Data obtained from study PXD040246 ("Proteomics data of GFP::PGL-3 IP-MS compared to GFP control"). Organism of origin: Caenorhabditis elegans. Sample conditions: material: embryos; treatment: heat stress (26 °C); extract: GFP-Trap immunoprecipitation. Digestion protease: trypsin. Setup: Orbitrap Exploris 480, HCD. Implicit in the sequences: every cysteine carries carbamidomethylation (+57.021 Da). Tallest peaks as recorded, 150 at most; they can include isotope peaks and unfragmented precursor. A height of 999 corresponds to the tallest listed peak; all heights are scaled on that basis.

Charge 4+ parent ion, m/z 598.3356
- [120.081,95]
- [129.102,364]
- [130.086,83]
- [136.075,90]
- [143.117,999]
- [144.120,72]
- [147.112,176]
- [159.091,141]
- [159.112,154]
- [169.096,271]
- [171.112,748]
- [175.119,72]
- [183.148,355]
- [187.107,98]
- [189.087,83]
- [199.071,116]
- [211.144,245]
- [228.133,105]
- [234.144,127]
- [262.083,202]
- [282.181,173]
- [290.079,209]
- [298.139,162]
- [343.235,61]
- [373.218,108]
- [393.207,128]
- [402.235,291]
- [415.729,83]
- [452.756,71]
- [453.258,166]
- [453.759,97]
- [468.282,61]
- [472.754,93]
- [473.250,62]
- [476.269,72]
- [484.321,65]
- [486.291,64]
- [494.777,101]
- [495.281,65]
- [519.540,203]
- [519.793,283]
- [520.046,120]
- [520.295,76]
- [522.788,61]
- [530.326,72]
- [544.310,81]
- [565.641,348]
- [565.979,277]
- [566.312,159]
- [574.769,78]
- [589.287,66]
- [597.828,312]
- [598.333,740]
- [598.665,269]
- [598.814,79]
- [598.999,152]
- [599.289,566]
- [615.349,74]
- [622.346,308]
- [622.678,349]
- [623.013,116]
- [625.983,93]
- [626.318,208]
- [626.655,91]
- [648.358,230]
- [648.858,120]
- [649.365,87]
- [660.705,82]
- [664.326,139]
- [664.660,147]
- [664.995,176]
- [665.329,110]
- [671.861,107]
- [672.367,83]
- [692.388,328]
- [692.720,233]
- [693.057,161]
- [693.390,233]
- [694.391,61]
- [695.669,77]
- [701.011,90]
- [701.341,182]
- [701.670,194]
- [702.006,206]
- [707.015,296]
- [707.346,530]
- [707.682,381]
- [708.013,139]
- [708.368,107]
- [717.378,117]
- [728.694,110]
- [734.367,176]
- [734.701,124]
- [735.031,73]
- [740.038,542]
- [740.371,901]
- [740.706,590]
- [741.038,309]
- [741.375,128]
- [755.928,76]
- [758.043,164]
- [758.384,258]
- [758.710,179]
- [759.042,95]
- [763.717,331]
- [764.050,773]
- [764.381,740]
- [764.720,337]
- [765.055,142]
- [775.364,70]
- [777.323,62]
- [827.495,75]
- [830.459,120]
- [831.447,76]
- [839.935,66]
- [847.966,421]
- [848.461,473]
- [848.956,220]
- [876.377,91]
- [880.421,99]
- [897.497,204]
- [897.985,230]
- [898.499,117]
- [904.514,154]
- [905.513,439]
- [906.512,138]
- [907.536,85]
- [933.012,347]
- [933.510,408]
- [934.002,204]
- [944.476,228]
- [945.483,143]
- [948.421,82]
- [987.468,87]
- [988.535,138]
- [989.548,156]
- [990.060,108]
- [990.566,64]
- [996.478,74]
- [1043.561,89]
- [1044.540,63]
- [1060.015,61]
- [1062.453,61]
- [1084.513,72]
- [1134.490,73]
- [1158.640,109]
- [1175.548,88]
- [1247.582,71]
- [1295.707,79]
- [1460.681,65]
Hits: {"VSEPLAVGQTIHAVGTLSEKPTR": "90%"}
PTMs: none; Elemental formula: C104H176N30O34; Monoisotopic mass: 2389.2965 Da; Order not fixed by the main ion series: V1-S2, G8-I11, G15-T16, S18-K20, P21-T22
Peak labels: 598.333 -> prec^4+, 848.461 -> y16^2+ isotope, 847.966 -> y16^2+, 933.510 -> y18^2+ isotope, 622.678 -> y18^3+ isotope, 565.641 -> y16^3+, 933.012 -> y18^2+, 692.388 -> y20^3+, 622.346 -> y18^3+, 519.793 -> y20^4+ isotope, 565.979 -> y16^3+ isotope, 169.096 -> b2-18, 693.390 -> y20^3+ 3rd isotope, 692.720 -> y20^3+ isotope, 648.358 -> y12^2+, 848.956 -> y16^2+ 2nd isotope, 897.497 -> y17^2+, 519.540 -> y20^4+, 282.181 -> internal PLA, 298.139 -> b3-18, 693.057 -> y20^3+ 2nd isotope, 566.312 -> y16^3+ 2nd isotope, 989.548 -> y19^2+, 159.112 -> a2, 988.535 -> y9, 648.858 -> y12^2+ isotope, 520.046 -> y20^4+ 2nd isotope, 830.459 -> y7, 717.378 -> y6, 623.013 -> y18^3+ 2nd isotope, 1158.640 -> y11, 373.218 -> y3, 228.133 -> internal AVG, 494.777 -> y9^2+, 187.107 -> b2, 649.365 -> y12^2+ 2nd isotope, 544.310 -> y10^2+, 1295.707 -> y12, 520.295 -> y20^4+ 3rd isotope, 175.119 -> y1, 495.281 -> y9^2+ isotope